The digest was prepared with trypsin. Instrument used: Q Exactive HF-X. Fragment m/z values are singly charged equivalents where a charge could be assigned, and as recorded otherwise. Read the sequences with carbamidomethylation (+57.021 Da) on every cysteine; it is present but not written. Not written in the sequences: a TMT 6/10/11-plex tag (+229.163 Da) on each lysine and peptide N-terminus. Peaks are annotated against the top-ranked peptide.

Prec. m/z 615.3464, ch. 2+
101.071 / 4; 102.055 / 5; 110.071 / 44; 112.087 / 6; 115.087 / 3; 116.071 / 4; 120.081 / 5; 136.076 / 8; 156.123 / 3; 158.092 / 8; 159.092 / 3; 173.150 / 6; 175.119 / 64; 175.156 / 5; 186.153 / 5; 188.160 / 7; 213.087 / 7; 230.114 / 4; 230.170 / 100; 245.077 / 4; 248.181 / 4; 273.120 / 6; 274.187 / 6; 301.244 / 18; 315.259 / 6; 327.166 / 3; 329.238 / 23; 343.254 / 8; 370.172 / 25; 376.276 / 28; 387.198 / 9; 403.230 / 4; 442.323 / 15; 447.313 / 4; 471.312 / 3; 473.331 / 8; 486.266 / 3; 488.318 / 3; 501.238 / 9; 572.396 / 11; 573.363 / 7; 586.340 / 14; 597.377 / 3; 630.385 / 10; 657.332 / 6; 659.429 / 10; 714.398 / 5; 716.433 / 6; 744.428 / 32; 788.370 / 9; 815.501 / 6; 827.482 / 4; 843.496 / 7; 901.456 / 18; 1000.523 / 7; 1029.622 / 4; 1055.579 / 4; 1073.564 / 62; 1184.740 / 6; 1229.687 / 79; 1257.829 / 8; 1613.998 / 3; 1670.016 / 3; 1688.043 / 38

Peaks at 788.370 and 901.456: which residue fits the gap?
Gap: 113.086 | Match: leucine or isoleucine (L/I) | Residue mass: 113.084

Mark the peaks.
- 175.119: y1 +R
- 387.198: y3 +PD
- 486.266: y4 +V
- 657.332: y6 +GN
- 788.370: y7 +M
- 901.456: y8 +L
- 329.238: b1 +V
- 442.323: b2 +L
- 573.363: b3 +M
- 630.385: b4 +G
- 744.428: b5 +N
- 843.496: b6 +V
- 1055.579: b8 +PD
- 158.092: y1-NH3
- 273.120: y2-NH3
- 370.172: y3-NH3
- 301.244: a1
- 716.433: a5
- 815.501: a6
- 1229.687: prec
- 112.087: imm R-NH3
- 230.170: cleaved tag

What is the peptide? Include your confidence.
VLMGNVPDR (confidence 99%)

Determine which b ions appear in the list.
b1, b2, b3, b4, b5, b6 and b8.

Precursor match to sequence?
Against the calculated m/z of 615.3473, the error is -1.5 ppm.

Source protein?
Protein FAM98C (FAM98C, Q17RN3), residues 307 to 315.

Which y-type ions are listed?
y1, y3, y4, y6, y7 and y8.